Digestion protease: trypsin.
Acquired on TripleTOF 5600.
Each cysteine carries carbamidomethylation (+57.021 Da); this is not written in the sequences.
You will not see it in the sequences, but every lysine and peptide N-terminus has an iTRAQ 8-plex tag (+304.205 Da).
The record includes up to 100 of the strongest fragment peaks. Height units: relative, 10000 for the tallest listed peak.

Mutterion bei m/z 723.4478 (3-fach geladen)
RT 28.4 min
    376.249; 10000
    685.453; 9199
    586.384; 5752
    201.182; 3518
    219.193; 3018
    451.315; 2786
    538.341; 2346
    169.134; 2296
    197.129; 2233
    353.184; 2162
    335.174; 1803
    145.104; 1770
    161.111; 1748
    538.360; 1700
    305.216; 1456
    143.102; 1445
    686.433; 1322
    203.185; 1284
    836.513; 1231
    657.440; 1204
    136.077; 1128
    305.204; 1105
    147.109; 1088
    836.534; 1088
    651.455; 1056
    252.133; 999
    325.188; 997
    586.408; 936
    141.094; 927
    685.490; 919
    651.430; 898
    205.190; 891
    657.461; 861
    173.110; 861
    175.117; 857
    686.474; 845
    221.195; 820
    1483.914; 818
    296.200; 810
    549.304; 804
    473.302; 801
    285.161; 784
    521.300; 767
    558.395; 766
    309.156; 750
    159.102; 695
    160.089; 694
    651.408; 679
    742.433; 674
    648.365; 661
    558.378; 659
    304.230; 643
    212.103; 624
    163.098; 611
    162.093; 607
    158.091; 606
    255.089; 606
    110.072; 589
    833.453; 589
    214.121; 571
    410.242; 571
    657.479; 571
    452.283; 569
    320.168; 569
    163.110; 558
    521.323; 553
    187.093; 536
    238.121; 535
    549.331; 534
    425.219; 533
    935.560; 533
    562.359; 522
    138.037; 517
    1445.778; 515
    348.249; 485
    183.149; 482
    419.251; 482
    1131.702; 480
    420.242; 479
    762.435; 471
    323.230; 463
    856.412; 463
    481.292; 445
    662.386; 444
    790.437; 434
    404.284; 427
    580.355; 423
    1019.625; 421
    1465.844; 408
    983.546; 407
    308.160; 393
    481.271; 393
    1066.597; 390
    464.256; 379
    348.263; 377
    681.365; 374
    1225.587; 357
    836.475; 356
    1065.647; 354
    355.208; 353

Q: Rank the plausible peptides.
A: APLVPPGTPVVNALSK
Probability correct: 99%

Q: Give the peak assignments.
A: 376.249 b1 | 685.453 b4 | 586.384 b3 | 451.315 y1 | 836.513 y5 | 252.133 internal PPG | 651.430 y3 | 657.461 a4 | 549.304 internal PPGTPV | 473.302 b2 | 558.395 a3 | 742.433 y12 2+ | 410.242 y5-NH3 2+ | 521.323 y2-NH3 | 348.249 a1 | 1131.702 y8 | 1019.625 b8-H2O

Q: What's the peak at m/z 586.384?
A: For m/z 586.384, the assignment is b3: the first 3 residues (APL), charge 1+.

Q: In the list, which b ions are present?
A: b1, b2, b3 and b4.